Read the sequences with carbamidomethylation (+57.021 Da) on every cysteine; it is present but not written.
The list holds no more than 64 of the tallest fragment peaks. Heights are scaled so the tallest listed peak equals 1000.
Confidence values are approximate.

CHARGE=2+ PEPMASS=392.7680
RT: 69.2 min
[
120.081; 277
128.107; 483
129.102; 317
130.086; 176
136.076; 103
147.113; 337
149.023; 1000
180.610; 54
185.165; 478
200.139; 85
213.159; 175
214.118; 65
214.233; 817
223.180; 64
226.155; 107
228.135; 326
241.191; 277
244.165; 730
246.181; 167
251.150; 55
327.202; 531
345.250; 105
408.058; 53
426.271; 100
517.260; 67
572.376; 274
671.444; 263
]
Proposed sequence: IVNIVVK
Confidence in the match: 0.98
Modified residues: none; Calculated monoisotopic mass: 783.5218 Da; Precursor error: -0.5 ppm; Share of listed intensity explained: 39%; From protein: Leucine--tRNA ligase (leuS, B9L687); Location: 812-818; Neutral mass: 783.521 Da
Peak identities: 147.113: y1 | 246.181: y2 | 345.250: y3 | 572.376: y5 | 671.444: y6 | 213.159: b2 | 327.202: b3 | 129.102: y1-H2O | 130.086: y1-NH3 | 185.165: a2 | 426.271: internal VNIV

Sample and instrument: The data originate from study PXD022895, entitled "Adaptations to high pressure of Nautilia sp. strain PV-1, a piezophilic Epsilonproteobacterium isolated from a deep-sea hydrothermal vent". The sample material stems from Nautilia sp. PV-1. Protein digestion was performed with trypsin. Which instrument? Q Exactive HF.